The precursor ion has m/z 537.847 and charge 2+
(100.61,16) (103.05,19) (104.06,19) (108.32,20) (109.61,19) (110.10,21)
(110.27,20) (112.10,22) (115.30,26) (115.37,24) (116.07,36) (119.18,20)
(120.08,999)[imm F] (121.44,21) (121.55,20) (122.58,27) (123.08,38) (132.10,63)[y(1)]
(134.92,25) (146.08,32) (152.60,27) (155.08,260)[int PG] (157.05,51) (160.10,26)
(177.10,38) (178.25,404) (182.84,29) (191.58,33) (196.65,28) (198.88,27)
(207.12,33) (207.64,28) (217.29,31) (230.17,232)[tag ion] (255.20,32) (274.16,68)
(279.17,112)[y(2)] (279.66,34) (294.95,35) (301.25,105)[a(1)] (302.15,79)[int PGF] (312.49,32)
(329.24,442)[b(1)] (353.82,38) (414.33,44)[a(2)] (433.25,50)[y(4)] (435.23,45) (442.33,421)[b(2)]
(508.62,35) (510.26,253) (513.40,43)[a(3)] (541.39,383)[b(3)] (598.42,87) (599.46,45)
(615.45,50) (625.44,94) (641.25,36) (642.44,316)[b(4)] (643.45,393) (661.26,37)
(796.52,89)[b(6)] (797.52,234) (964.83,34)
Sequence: (tmt)-VIVTPGFL - 0.98
PTMs: a TMT 6/10/11-plex tag on the N-terminus
Calculated mass: 1073.6688 Da
Bonds covered: 6 of 7
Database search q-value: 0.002
Taxon: Desulfitobacterium hafniense
Neutral mass: 1073.679 Da
Termini: one end was not made by the enzyme
Order not shown by the fragments: P5-G6

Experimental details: Organism(s): Desulfitobacterium hafniense DCB-2. The digesting enzyme was trypsin. For these measurements the instrument was Orbitrap Fusion Lumos and fragmentation was done by HCD.